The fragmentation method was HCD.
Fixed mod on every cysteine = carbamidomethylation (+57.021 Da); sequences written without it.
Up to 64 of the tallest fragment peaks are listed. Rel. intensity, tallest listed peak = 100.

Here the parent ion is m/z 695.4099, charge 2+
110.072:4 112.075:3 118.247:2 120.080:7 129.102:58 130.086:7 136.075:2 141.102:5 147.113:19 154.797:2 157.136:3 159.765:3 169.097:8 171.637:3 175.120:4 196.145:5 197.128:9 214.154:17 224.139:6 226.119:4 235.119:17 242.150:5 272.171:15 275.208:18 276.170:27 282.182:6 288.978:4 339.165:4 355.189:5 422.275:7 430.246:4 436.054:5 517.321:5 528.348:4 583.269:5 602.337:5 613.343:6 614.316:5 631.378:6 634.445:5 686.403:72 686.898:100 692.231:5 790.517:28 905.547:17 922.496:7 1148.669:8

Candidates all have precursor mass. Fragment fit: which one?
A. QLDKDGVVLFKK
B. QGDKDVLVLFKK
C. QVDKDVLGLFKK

Which one? A, QLDKDGVVLFKK.

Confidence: very strong
Peak identities:
imm(F) 120.080
y1-H2O 129.102
y1-NH3 130.086
y1 147.113
a2 214.154
b2-H2O 224.139
b2 242.150
y2 275.208
int(FK) 276.170
b3-H2O 339.165
y3 422.275
y9 2+ 517.321
b5-NH3 583.269
b11-H2O 2+ 613.343
y11 2+ 631.378
precursor-H2O 2+ 686.403
precursor-NH3 2+ 686.898
y7 790.517
y8 905.547
y10 1148.669